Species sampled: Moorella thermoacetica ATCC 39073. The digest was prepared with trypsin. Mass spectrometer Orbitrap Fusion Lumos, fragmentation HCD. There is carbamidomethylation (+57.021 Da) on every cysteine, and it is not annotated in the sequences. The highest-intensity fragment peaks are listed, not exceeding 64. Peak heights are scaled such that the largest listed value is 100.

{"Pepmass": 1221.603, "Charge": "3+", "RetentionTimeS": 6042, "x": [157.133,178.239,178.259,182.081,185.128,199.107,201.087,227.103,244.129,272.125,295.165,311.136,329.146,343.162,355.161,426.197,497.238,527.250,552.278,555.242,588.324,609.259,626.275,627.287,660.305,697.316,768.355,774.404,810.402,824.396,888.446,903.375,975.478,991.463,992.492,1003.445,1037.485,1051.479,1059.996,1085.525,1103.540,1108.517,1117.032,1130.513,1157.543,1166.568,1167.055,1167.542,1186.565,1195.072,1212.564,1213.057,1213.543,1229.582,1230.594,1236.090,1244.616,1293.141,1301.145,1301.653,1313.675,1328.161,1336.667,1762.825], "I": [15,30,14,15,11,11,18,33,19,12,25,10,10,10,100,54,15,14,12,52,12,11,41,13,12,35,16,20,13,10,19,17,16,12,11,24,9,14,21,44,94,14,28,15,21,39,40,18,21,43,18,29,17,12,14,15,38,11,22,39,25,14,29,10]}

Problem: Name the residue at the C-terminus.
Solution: The residue is tyrosine (Y).

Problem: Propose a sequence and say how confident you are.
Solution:
  LVHTHWNSQPLGNYDQDLNVGVIAPEQAEAALY [secure, 99%]

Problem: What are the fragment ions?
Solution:
157.133 IA-CO internal
182.081 y1
185.128 IA internal
199.107 PE-CO internal
201.087 AE internal
227.103 PE internal
272.125 AEA internal
295.165 y2
311.136 EQA-H2O internal
329.146 EQA internal
343.162 DLN internal
355.161 PEQ internal
426.197 APEQ internal
552.278 b9++
555.242 PEQAE internal
588.324 b5
626.275 PEQAEA internal
774.404 b6
824.396 b14++
888.446 b7
975.478 b8
991.463 y9
1003.445 b17++
1051.479 b18-NH3++
1059.996 b18++
1085.525 b9-H2O
1103.540 b9
1108.517 b19-NH3++
1117.032 b19++
1157.543 b20-H2O++
1166.568 b20++
1186.565 b21-NH3++
1195.072 b21++
1236.090 b22-NH3++
1244.616 b22++
1301.145 b23++
1301.653 b23++ isotope
1313.675 b11
1328.161 b24-NH3++
1336.667 b24++
1762.825 b15

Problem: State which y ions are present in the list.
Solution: y1, y2 and y9.

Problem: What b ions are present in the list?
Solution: b5, b6, b7, b8, b9, b11, b14, b15, b17, b18, b19, b20, b21, b22, b23 and b24.

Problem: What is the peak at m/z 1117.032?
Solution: The identity of the m/z 1117.032 peak is b19++: the first 19 residues (LVHTHWNSQPLGNYDQDLN), charge 2+.

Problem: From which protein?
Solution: Xylose isomerase (Moth_2026, Q2RGW7), residues 263 to 295.